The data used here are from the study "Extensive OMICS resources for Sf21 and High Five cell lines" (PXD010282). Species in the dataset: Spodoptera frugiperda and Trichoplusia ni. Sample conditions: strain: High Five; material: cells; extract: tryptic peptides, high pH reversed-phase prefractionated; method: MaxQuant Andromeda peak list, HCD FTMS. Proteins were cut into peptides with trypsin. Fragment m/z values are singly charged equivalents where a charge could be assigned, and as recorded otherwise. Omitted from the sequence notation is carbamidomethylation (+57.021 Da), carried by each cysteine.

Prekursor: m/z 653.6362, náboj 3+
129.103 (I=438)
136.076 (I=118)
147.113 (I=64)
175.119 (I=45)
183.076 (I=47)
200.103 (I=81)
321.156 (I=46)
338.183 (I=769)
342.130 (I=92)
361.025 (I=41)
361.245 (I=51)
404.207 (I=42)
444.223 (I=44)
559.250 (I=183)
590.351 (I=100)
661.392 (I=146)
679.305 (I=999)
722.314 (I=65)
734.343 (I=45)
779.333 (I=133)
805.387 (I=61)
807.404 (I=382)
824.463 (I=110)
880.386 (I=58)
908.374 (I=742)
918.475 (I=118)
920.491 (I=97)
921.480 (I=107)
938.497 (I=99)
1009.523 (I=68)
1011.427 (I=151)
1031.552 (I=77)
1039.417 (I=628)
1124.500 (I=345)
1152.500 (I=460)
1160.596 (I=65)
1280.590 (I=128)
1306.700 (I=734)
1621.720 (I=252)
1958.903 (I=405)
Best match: TRADDYGEMIKPEDYR (99%)
Mods: none
Error: +1.4 ppm
Peak assignments: imm Y 136.076 | y1 175.119 | y2-NH3 321.156 | y2 338.183 | int(PED) 342.130 | y6++ 404.207 | b4 444.223 | b5 559.250 | y5 679.305 | b6 722.314 | b7 779.333 | y6 807.404 | a8 880.386 | b8 908.374 | y7 920.491 | a9 1011.427 | b9 1039.417 | a10 1124.500 | b10 1152.500 | b11 1280.590 | b14 1621.720 | parent 1958.903